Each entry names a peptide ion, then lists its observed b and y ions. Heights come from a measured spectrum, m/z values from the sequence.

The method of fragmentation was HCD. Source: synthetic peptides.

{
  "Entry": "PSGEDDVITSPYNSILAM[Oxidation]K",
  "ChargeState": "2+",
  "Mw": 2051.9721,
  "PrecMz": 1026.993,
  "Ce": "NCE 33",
  "mz_values": [147.113, 185.092, 294.148, 365.185, 371.156, 478.269, 486.183, 601.210, 700.278, 813.362, 1052.544, 1139.577, 1240.624, 1353.708],
  "intensity_values": [30, 65, 27, 29, 60, 47, 71, 100, 43, 22, 52, 19, 30, 22],
  "label": ["y1", "b2", "y2", "y3", "b4", "y4", "b5", "b6", "b7", "b8", "y9", "y10", "y11", "y12"]
}

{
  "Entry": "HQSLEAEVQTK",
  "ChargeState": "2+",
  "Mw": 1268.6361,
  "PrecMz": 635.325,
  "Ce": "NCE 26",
  "mz_values": [147.113, 248.160, 266.125, 353.157, 376.219, 398.185, 447.719, 466.241, 475.287, 511.749, 562.273, 566.796, 595.283, 604.330, 666.321, 675.367, 795.363, 804.410, 894.432, 917.494, 1004.526, 1022.490, 1123.538, 1132.584],
  "intensity_values": [7, 23, 73, 7, 11, 3, 5, 4, 16, 1, 5, 14, 8, 6, 6, 15, 22, 12, 15, 14, 100, 16, 6, 31],
  "label": ["y1", "y2", "b2", "b3", "y3", "b7(2+)", "b8(2+)", "b4", "y4", "b9(2+)", "b10(2+)", "y10(2+)", "b5", "y5", "b6", "y6", "b7", "y7", "b8", "y8", "y9", "b9", "b10", "y10"]
}

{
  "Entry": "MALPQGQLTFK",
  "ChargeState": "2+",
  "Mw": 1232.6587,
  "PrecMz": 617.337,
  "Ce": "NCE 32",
  "mz_values": [147.113, 203.085, 294.181, 316.169, 395.229, 459.756, 508.313, 516.298, 636.372, 693.393, 821.452, 918.504, 1031.588, 1102.625],
  "intensity_values": [5, 74, 6, 15, 5, 98, 5, 9, 2, 28, 14, 100, 6, 3],
  "label": ["y1", "b2", "y2", "b3", "y3", "y8(2+)", "y4", "y9(2+)", "y5", "y6", "y7", "y8", "y9", "y10"]
}

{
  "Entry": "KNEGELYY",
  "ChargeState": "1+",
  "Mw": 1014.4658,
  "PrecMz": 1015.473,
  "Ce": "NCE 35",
  "mz_values": [182.081, 243.145, 345.145, 372.188, 429.209, 458.229, 558.252, 671.336, 834.399, 887.378],
  "intensity_values": [4, 60, 33, 65, 45, 5, 100, 81, 48, 2],
  "label": ["y1", "b2", "y2", "b3", "b4", "y3", "b5", "b6", "b7", "y7"]
}

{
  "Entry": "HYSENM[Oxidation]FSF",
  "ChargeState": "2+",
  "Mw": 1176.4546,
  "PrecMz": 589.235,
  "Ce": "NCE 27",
  "mz_values": [166.086, 253.118, 301.130, 316.127, 388.162, 389.645, 400.187, 463.179, 506.695, 517.204, 631.247, 778.282, 925.351, 1012.383],
  "intensity_values": [54, 57, 11, 8, 4, 79, 7, 5, 30, 6, 42, 100, 49, 23],
  "label": ["y1", "y2", "b2", "b5(2+)", "b3", "b6(2+)", "y3", "b7(2+)", "b8(2+)", "b4", "b5", "b6", "b7", "b8"]
}

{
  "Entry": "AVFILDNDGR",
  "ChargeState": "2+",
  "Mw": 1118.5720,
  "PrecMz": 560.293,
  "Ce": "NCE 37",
  "mz_values": [171.113, 175.119, 232.140, 318.181, 345.164, 347.167, 431.265, 461.210, 576.237, 659.376, 689.321, 802.405, 949.474],
  "intensity_values": [35, 9, 50, 30, 1, 3, 2, 38, 41, 6, 100, 36, 34],
  "label": ["b2", "y1", "y2", "b3", "y6(2+)", "y3", "b4", "y4", "y5", "b6", "y6", "y7", "y8"]
}

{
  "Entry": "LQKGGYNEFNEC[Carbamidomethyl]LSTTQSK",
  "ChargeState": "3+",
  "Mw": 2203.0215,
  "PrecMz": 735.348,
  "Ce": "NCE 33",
  "mz_values": [147.113, 234.145, 242.150, 362.203, 370.245, 381.201, 382.711, 427.266, 445.722, 462.726, 463.251, 484.288, 519.256, 564.299, 576.278, 640.799, 647.351, 651.331, 720.814, 761.394, 764.415, 777.356, 779.346, 889.388, 890.437, 924.445, 981.947, 1037.505, 1053.488, 1151.548, 1167.531, 1280.591, 1314.599, 1440.621],
  "intensity_values": [6, 24, 25, 14, 2, 1, 1, 2, 10, 2, 30, 3, 3, 34, 3, 6, 8, 100, 1, 9, 48, 4, 3, 2, 22, 42, 3, 8, 19, 7, 22, 4, 4, 1],
  "label": ["y1", "y2", "b2", "y3", "b3", "b7(2+)", "y7(2+)", "b4", "b8(2+)", "y8(2+)", "y4", "b5", "b9(2+)", "y5", "b10(2+)", "b11(2+)", "b6", "y6", "b12(2+)", "b7", "y7", "b13(2+)", "y13(2+)", "y15(2+)", "b8", "y8", "y17(2+)", "b9", "y9", "b10", "y10", "b11", "y11", "b12"]
}

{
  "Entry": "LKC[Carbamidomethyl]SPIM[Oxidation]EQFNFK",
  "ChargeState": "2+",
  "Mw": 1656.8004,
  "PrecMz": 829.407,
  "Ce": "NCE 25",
  "mz_values": [147.113, 242.186, 294.181, 402.217, 408.224, 489.249, 555.293, 585.287, 699.386, 708.818, 756.355, 772.865, 812.394, 846.421, 959.429, 1169.566, 1250.591, 1256.598, 1364.634, 1416.629],
  "intensity_values": [14, 62, 22, 36, 14, 25, 17, 15, 11, 39, 12, 52, 18, 13, 19, 100, 11, 73, 17, 91],
  "label": ["y1", "b2", "y2", "b3", "y3", "b4", "y4", "y9(2+)", "b6", "y11(2+)", "b12(2+)", "y12(2+)", "y6", "b7", "y7", "y9", "b10", "y10", "b11", "y11"]
}

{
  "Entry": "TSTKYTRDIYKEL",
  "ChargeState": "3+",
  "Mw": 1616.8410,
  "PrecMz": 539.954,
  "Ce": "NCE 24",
  "mz_values": [132.102, 189.087, 261.145, 389.239, 419.725, 468.761, 519.285, 533.780, 552.303, 600.817, 615.312, 664.864, 665.387, 679.359, 715.388, 743.880, 758.904, 1066.553, 1229.616],
  "intensity_values": [37, 44, 18, 7, 6, 3, 65, 10, 8, 50, 29, 30, 23, 81, 100, 44, 17, 4, 6],
  "label": ["y1", "b2", "y2", "y3", "b7(2+)", "y7(2+)", "y8(2+)", "b9(2+)", "y4", "y9(2+)", "b10(2+)", "y10(2+)", "y5", "b11(2+)", "y11(2+)", "b12(2+)", "y12(2+)", "b9", "b10"]
}

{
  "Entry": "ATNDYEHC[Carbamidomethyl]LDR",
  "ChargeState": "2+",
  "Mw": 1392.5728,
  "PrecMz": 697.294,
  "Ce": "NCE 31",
  "mz_values": [173.092, 175.119, 287.135, 290.146, 350.663, 402.162, 403.230, 415.185, 496.716, 554.230, 563.261, 565.225, 611.251, 661.775, 694.268, 700.320, 829.362, 831.327, 991.357, 992.425, 1104.442, 1107.452, 1219.468, 1221.495, 1322.543],
  "intensity_values": [18, 44, 7, 14, 13, 25, 15, 3, 25, 23, 53, 5, 69, 47, 2, 100, 65, 9, 5, 56, 2, 36, 8, 36, 2],
  "label": ["b2", "y1", "b3", "y2", "y5(2+)", "b4", "y3", "y6(2+)", "y7(2+)", "y8(2+)", "y4", "b5", "y9(2+)", "y10(2+)", "b6", "y5", "y6", "b7", "b8", "y7", "b9", "y8", "b10", "y9", "y10"]
}

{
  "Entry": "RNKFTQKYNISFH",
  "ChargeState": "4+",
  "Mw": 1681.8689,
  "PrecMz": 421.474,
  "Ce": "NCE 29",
  "mz_values": [156.077, 195.592, 252.134, 271.151, 273.661, 303.145, 324.185, 346.179, 356.198, 388.214, 390.177, 390.687, 394.212, 399.246, 428.884, 431.907, 452.262, 454.735, 460.918, 503.261, 509.940, 518.764, 533.793, 546.315, 569.288, 590.815, 617.304, 642.822, 647.357, 647.362, 690.873, 775.421, 780.367, 908.462],
  "intensity_values": [100, 1, 2, 11, 19, 18, 2, 1, 3, 3, 55, 1, 4, 39, 2, 2, 14, 8, 3, 19, 1, 3, 22, 4, 19, 13, 9, 3, 2, 2, 3, 4, 8, 6],
  "label": ["y1", "y3(2+)", "y4(2+)", "b2", "b4(2+)", "y2", "b5(2+)", "y8(3+)", "b8(3+)", "b6(2+)", "y3", "y6(2+)", "b9(3+)", "b3", "y10(3+)", "b10(3+)", "b7(2+)", "y7(2+)", "b11(3+)", "y4", "b12(3+)", "y8(2+)", "b8(2+)", "b4", "y9(2+)", "b9(2+)", "y5", "y10(2+)", "b10(2+)", "b5", "b11(2+)", "b6", "y6", "y7"]
}

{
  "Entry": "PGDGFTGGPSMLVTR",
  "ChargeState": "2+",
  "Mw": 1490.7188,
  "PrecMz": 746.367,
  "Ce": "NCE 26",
  "mz_values": [175.119, 270.108, 276.167, 327.130, 474.198, 488.319, 575.246, 803.444, 860.466, 917.487, 1018.535, 1337.652],
  "intensity_values": [27, 42, 7, 18, 42, 9, 23, 38, 43, 97, 100, 10],
  "label": ["y1", "b3", "y2", "b4", "b5", "y4", "b6", "y7", "y8", "y9", "y10", "y13"]
}